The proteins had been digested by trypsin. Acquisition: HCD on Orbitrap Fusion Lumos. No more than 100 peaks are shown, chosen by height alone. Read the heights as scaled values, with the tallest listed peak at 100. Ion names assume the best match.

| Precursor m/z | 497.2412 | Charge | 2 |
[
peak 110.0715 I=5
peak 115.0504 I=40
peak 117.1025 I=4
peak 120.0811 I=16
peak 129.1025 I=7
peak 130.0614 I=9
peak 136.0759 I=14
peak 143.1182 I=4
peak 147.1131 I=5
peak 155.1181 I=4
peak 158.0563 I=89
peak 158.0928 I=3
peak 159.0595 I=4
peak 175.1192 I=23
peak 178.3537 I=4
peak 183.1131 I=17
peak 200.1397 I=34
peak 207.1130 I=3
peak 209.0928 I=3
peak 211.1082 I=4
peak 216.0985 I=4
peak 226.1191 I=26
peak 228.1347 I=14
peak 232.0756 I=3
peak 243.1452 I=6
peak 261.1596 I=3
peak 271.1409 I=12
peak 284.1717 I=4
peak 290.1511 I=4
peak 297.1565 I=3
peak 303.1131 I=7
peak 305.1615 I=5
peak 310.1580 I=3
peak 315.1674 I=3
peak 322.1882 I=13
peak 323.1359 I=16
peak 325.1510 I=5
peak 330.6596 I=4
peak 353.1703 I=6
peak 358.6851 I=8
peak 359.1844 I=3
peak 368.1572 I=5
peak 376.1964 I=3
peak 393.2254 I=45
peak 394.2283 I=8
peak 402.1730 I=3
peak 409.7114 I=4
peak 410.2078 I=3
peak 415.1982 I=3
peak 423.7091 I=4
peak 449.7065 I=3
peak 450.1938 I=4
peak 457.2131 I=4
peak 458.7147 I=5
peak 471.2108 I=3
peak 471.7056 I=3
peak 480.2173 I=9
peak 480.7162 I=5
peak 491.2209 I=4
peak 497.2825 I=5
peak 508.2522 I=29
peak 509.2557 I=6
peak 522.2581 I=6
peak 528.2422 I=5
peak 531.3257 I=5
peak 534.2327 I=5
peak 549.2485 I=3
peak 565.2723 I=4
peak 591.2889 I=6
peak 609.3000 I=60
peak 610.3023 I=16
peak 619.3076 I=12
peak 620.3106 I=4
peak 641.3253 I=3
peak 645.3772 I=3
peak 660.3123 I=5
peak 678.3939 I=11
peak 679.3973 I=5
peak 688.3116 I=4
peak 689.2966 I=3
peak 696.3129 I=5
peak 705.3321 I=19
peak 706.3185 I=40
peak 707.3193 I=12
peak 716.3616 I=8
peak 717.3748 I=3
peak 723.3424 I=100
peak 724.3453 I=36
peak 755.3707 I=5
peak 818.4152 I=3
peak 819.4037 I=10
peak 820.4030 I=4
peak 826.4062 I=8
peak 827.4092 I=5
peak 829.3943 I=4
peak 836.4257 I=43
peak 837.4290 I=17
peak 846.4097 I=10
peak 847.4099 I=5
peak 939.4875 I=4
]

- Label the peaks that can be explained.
  175.1192 = y1, 322.1882 = y2, 393.2254 = y3, 508.2522 = y4, 609.3000 = y5, 723.3424 = y6, 836.4257 = y7, 158.0563 = b1, 271.1409 = b2, 158.0928 = y1-17, 305.1615 = y2-17, 376.1964 = y3-17, 491.2209 = y4-17, 591.2889 = y5-18, 705.3321 = y6-18, 706.3185 = y6-17, 353.1703 = y6-18^2, 818.4152 = y7-18, 819.4037 = y7-17, 409.7114 = y7-18^2, 410.2078 = y7-17^2, 368.1572 = b3-17, 130.0614 = a1, 243.1452 = a2, 200.1397 = int(LN-28), 216.0985 = int(NT), 228.1347 = int(LN), 120.0811 = imm(F), 159.0595 = b1 iso1, 394.2283 = y3 iso1, 509.2557 = y4 iso1, 610.3023 = y5 iso1, 707.3193 = y6-17 iso1, 724.3453 = y6 iso1, 820.4030 = y7-17 iso1, 837.4290 = y7 iso1

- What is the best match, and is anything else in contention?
  #1 [Carbamyl]-NLNTDAFR (0.90)